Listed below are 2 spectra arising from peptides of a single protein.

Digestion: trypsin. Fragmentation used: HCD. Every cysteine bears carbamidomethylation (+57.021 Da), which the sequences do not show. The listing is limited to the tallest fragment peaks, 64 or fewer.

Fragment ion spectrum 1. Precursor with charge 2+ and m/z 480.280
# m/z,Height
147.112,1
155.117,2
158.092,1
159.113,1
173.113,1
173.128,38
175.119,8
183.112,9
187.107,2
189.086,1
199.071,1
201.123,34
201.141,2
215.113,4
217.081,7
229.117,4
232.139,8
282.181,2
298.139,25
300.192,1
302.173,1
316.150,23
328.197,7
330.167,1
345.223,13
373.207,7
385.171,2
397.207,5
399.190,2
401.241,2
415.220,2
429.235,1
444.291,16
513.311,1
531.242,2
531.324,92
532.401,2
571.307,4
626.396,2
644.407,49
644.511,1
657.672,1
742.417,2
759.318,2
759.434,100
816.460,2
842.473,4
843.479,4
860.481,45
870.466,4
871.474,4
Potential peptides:
  VTDISVLGR (very high)
Peaks accounted for:
158.092: y1-NH3
159.113: internal SV-CO
173.128: a2
175.119: y1
183.112: b2-H2O
187.107: internal SV
189.086: internal TD-CO
199.071: internal TD-H2O
201.123: b2
215.113: y2-NH3
217.081: internal TD
229.117: internal DI
232.139: y2
282.181: internal ISV-H2O
298.139: b3-H2O
300.192: internal ISV
316.150: b3
328.197: y3-NH3
330.167: internal TDI
345.223: y3
401.241: a4
415.220: internal DISV
429.235: b4
444.291: y4
513.311: y5-H2O
531.324: y5
626.396: y6-H2O
644.407: y6
759.434: y7
842.473: y8-H2O
843.479: y8-H2O isotope
860.481: y8

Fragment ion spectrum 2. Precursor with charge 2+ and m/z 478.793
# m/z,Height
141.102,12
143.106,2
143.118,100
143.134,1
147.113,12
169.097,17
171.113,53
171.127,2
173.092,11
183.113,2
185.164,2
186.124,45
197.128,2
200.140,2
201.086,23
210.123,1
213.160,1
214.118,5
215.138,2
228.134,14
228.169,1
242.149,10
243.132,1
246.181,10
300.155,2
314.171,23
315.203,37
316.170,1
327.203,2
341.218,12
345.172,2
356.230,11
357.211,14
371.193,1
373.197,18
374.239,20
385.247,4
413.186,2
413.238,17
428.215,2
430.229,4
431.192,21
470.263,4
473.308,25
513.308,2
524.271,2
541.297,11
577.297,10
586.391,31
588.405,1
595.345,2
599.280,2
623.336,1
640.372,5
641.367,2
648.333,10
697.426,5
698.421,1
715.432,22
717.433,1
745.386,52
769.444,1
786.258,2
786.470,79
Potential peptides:
  AVAEIVQVK (very high)
Peaks accounted for:
143.118: a2
147.113: y1
171.113: b2
173.092: internal AE-CO
185.164: internal IV-CO
200.140: internal VQ-CO
201.086: internal AE
213.160: internal IV
215.138: internal EI-CO
228.134: internal VQ
228.169: y2-H2O
242.149: b3
243.132: internal EI
246.181: y2
300.155: internal VAE
314.171: internal AEI
327.203: internal VQV
341.218: internal IVQ
356.230: y3-H2O
357.211: y3-NH3
371.193: b4
374.239: y3
413.238: internal VAEI
470.263: internal EIVQ
473.308: y4
586.391: y5
697.426: y6-H2O
715.432: y6
769.444: y7-NH3
786.470: y7
Apparently also in the isolation window: NVPAFDPAK, charge 2, m/z 479.75; its peaks: b2 214.118, y3 315.203, y4 430.229, y5 577.297, y6 648.333, y7 745.386

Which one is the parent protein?
DNA gyrase subunit A (gyrA, Q6MRR7, Bdellovibrio bacteriovorus).

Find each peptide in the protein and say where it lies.
AVAEIVQVK (246-254), VTDISVLGR (778-786).

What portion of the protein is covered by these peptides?
Sequence coverage: 18/827 residues, 2%.